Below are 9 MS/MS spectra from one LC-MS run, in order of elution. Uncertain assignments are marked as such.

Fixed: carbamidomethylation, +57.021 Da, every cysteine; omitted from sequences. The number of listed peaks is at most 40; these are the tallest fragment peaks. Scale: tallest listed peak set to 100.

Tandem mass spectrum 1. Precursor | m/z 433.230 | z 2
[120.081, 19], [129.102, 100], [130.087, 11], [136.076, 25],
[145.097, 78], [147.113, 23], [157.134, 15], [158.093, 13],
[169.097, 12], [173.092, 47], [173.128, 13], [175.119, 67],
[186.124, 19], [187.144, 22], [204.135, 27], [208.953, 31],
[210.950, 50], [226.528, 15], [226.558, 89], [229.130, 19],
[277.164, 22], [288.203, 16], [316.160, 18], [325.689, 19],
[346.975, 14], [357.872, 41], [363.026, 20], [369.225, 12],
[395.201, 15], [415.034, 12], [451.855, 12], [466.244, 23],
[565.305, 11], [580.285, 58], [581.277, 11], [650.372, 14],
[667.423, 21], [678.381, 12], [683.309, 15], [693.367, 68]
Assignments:
136.076: imm(Y)
145.097: a2
158.093: y1-NH3
173.092: b2
175.119: y1
395.201: y3
466.244: y4
580.285: y5
693.367: y6
Peptide matches:
  TALNAGYR (prob. 99%)
Intensity explained: 35%; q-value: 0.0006; Order not shown by the fragments: T1-A2, G6-Y7

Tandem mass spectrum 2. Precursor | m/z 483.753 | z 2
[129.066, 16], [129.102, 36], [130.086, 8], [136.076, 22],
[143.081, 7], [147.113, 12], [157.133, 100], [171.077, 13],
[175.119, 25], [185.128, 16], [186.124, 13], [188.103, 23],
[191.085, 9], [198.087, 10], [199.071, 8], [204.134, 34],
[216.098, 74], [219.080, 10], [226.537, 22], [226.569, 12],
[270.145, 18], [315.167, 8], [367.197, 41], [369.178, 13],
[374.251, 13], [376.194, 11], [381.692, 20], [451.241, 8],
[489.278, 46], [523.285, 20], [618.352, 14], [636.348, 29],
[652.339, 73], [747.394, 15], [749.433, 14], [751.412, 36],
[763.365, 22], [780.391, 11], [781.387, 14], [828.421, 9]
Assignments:
136.076: imm(Y)
175.119: y1
188.103: a2
198.087: b2-H2O
199.071: b2-NH3
216.098: b2
315.167: b3
367.197: y6-H2O²⁺
376.194: y3
489.278: y4
652.339: y5
751.412: y6
Peptide matches:
  TNVYINSR (prob. 99%)
Intensity explained: 42%; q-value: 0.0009; Order not shown by the fragments: T1-N2, N6-S7

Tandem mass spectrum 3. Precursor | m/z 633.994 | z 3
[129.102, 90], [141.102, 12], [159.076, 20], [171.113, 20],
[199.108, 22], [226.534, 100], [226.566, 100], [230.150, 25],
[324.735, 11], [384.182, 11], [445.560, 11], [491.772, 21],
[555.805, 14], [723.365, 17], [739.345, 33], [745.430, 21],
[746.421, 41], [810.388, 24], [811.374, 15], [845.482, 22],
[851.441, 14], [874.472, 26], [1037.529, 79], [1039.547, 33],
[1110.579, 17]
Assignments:
171.113: a2
199.108: b2
384.182: b4
491.772: y9²⁺
555.805: y11²⁺
723.365: y14²⁺
746.421: y7
845.482: y8
851.441: y17²⁺
1039.547: y10
Peptide matches:
  TPANAATYAGHVQTATVAR (prob. 90%)
Intensity explained: 27%; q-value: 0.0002; Order not shown by the fragments: T1-P2, A3-N4, A6-Y8, Q13-R19

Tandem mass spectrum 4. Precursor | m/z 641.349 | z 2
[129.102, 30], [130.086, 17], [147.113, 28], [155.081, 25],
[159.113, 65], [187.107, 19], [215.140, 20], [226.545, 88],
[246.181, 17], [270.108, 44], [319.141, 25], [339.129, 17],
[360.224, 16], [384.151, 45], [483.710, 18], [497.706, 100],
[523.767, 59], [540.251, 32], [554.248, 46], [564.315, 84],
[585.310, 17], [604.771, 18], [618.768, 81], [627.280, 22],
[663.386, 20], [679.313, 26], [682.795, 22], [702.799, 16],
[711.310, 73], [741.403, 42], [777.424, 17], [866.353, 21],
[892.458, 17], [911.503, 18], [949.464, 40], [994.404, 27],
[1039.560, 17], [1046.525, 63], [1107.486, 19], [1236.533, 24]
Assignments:
215.140: a2
585.310: y6
741.403: y8
911.503: y10
1039.560: y12
Peptide matches:
  EIGAGIGVGPNAAR (prob. 90%)
Intensity explained: 8%; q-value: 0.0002; Order not shown by the fragments: E1-I2, G3-A4, G5-I6, G7-V8, G9-R14

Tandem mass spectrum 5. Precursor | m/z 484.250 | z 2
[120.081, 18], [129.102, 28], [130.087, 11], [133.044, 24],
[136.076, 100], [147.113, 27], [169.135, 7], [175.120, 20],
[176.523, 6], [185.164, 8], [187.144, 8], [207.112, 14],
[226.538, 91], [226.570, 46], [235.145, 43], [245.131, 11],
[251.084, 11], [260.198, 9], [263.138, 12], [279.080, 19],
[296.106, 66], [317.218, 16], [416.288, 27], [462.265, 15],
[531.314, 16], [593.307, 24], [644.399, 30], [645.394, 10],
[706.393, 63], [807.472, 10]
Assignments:
129.102: y1-H2O
130.087: y1-NH3
133.044: a1
136.076: imm(Y)
147.113: y1
260.198: y2
296.106: a2
317.218: y3
416.288: y4
531.314: y5
644.399: y6
Peptide matches:
  CYLDVGLK (prob. 99%)
Intensity explained: 45%; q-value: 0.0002; Order not shown by the fragments: C1-Y2

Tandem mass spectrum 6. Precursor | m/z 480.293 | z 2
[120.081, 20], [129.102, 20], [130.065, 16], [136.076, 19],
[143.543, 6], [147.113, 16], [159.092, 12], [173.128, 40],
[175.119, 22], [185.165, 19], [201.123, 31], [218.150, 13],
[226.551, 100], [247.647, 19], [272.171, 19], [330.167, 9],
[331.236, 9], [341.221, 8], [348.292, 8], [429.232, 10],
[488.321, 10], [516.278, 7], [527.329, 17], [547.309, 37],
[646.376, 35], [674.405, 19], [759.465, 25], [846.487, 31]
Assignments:
129.102: y1-H2O
147.113: y1
173.128: a2
201.123: b2
218.150: y2
330.167: int TDI
331.236: y3
429.232: y4-NH3
547.309: y5
646.376: y6
759.465: y7
846.487: y8
Peptide matches:
  LSLVTDIAK (prob. 99%)
Intensity explained: 46%; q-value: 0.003; Order not shown by the fragments: T5-D6

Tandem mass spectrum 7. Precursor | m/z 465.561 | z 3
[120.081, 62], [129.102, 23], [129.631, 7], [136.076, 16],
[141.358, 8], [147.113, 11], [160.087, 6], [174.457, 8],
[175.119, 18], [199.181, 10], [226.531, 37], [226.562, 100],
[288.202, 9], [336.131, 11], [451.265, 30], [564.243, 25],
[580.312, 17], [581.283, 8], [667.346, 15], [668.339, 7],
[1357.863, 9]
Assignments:
120.081: imm(F)
136.076: imm(Y)
175.119: y1
288.202: y2
336.131: b3-NH3
451.265: y3
564.243: b5-NH3
580.312: y4
581.283: y9-H2O²⁺
667.346: y5
Peptide matches:
  QSHLDFSEYLR (prob. 99%)
Intensity explained: 48%; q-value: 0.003; Order not shown by the fragments: Q1-F6

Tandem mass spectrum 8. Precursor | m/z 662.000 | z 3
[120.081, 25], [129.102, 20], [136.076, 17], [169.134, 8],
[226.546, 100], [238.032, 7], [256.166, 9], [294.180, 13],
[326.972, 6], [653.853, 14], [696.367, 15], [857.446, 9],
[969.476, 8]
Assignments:
120.081: b2-H2O²⁺
129.102: y1-H2O
696.367: b6
857.446: y7
Peptide matches:
  KQLDPNMTAQFVEFSTK (prob. 60%)
  other (prob. 40%)

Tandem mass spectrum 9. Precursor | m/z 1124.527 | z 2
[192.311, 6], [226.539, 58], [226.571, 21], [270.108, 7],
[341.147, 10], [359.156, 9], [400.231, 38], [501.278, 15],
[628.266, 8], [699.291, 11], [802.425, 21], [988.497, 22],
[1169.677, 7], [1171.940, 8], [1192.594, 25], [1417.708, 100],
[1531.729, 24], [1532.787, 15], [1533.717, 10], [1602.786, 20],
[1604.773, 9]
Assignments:
270.108: b3-H2O
341.147: b4-H2O
359.156: b4
400.231: y3
501.278: y4
699.291: b8-H2O
802.425: y7
988.497: y8
1192.594: y10
1417.708: y12
1602.786: y14
Peptide matches:
  GTEAGTEANPQGFWGMLTPQR (prob. 90%)
Intensity explained: 63%; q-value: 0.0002; Order not shown by the fragments: G1-A4, G5-E7, A8-N9, P10-Q11, G12-F13, G15-L17, P19-R21

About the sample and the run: Sample: Fomitopsis pinicola. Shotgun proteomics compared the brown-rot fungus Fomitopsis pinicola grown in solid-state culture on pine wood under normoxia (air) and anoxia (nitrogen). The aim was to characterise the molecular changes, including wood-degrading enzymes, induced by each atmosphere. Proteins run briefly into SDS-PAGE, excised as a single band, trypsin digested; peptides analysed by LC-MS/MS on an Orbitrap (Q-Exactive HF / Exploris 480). The protein sample was treated with trypsin for digestion. For these measurements the instrument was Orbitrap Exploris 480.